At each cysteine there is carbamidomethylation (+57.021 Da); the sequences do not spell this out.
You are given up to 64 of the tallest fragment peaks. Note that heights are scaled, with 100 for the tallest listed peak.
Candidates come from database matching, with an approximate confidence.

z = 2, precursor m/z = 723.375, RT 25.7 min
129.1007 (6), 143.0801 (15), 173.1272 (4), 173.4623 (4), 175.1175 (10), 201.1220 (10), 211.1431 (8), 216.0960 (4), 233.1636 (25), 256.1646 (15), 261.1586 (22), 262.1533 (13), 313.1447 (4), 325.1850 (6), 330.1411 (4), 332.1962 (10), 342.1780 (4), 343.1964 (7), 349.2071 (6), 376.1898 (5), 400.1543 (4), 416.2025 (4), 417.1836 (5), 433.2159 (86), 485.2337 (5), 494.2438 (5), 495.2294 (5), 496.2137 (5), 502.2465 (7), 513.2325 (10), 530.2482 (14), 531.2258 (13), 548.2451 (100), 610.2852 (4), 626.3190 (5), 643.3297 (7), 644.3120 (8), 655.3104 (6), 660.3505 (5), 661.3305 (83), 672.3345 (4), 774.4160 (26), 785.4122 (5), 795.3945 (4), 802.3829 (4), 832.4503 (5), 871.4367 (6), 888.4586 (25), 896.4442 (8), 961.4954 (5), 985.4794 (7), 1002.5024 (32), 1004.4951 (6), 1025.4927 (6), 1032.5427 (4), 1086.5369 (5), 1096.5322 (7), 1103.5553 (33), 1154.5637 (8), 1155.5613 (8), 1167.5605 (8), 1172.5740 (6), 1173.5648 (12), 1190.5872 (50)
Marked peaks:
y1 +R 175.1175
y2 +S 262.1533
y3 +N 376.1898
y4 +G 433.2159
y5 +N[Deamidated] 548.2451
y6 +L 661.3305
y7 +L 774.4160
y8 +N 888.4586
y9 +N 1002.5024
y10 +T 1103.5553
y11 +S 1190.5872
b2 +AA 143.0801
b3 +I 256.1646
b4 +S 343.1964
b7 +TNN 672.3345
b8 +L 785.4122
y5-NH3 531.2258
y6-NH3 644.3120
y8-NH3 871.4367
y9-NH3 985.4794
y10-NH3 1086.5369
y11-H2O 1172.5740
y11-NH3 1173.5648
y12-H2O++ 643.3297
b4-H2O 325.1850
b7-NH3 655.3104
b12-NH3 1167.5605
internal TNN 330.1411
internal NNL 342.1780
Putative peptide: AAISTNNLLN[Deamidated]GNSR
Reliability: confident, 98%
Mods: deamidation on N10
Elemental formula: C58H100N20O23
Calculated mass: 1444.7270 Da
Protein's organism: Fusobacterium nucleatum
Neutral mass: 1444.735 Da

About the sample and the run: In terms of species, the sample is from Fusobacterium nucleatum subsp. nucleatum ATCC 23726. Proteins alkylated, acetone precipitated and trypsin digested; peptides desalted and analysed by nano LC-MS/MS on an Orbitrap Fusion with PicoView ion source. Recorded for this sample: strain: ATCC 23726. Digestion: trypsin. Recorded with HCD fragmentation (instrument: Orbitrap Fusion).